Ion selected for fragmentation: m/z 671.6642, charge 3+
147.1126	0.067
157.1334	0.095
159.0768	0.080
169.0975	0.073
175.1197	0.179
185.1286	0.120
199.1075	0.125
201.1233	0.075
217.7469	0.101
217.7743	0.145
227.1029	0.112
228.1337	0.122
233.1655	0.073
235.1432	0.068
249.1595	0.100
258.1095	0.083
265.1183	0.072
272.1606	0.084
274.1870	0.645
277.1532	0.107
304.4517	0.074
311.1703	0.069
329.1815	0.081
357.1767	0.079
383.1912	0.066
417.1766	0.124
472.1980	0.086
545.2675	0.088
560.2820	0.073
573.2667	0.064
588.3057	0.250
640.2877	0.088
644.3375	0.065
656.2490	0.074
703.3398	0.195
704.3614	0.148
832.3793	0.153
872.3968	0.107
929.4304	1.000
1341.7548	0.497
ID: EATVQEVDVIPEDGAADVR (fairly confident, 90%)
Modified residues: none | Calculated mass: 2011.9698 Da | Bonds covered: 7 of 18 | Species: Homo sapiens | Precursor neutral mass: 2011.971 Da | Residues the ladder does not order: E1-D8, V9-I10, G14-D17
Ion assignments: 175.1197 is y1+, 274.1870 is y2+, 588.3057 is y6+, 703.3398 is y7+, 832.3793 is y8+, 929.4304 is y9+, 872.3968 is b8+, 383.1912 is b4-H2O+, 640.2877 is b6-H2O+, 199.1075 is internal PE-CO, 201.1233 is internal TV, 227.1029 is internal PE, 228.1337 is internal VQ, 258.1095 is internal QE, 272.1606 is internal ATV, 311.1703 is internal TVQ-H2O, 329.1815 is internal TVQ, 357.1767 is internal VQE

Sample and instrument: The sample was prepared from Homo sapiens. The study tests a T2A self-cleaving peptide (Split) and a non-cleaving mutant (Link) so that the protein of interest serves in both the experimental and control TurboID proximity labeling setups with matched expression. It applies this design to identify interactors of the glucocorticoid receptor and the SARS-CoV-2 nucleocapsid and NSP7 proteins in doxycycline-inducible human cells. Recorded for this sample: material: cells; extract: streptavidin pull-down of biotinylated proteins. Proteins were cut into peptides with trypsin. Instrument | Q Exactive HF. Fragment peaks have been charge-reduced to 1+ wherever their charge could be determined.